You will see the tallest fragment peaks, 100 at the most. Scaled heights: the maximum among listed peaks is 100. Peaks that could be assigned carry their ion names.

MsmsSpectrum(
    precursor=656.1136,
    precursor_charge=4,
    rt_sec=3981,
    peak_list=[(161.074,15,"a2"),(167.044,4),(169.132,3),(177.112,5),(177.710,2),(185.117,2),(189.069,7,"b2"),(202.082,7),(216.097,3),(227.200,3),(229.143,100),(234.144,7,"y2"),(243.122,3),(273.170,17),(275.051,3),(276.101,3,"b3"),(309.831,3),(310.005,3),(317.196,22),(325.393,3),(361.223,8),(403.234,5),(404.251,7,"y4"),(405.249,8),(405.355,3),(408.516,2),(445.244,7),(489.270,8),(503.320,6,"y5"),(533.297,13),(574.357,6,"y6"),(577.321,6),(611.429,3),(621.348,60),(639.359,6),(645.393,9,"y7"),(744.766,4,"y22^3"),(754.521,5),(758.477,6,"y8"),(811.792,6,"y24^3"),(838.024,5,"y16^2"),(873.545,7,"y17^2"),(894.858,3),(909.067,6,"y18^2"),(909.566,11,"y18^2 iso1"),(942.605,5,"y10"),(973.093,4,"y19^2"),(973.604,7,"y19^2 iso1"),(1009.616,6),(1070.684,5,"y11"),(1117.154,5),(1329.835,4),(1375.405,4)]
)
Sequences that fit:
- GMSNTDAQAAYITKVKALIAAVGLKS: 99%
Modified residues: none
Molecular formula: C115H197N31O36S
Monoisotopic mass: 2620.4258 Da
Precursor error: -0.2 ppm
Matched intensity: 27%
Bond coverage: 15 of 25
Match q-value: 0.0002
Observed mass: 2620.425 Da
Order taken from the database: G1-M2, T5-A7, Y11-V15, A17-L18, G23-L24, K25-S26

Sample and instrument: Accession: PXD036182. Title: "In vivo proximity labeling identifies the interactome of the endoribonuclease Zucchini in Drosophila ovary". In terms of species, the sample is from Drosophila melanogaster. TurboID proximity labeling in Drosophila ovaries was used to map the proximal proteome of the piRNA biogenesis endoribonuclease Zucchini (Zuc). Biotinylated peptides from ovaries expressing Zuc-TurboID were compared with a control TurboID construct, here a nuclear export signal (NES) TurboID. Ovaries lysed in SDS, acetone precipitated, urea denatured, reduced, alkylated, trypsin digested; biotinylated peptides enriched on streptavidin beads and eluted with acetonitrile/TFA; label-free LC-MS/MS on Orbitrap Eclipse. Recorded for this sample: material: ovary; extract: streptavidin-enriched biotinylated peptides. Proteolytic enzyme: trypsin. Instrument: Orbitrap Eclipse; fragmentation: HCD.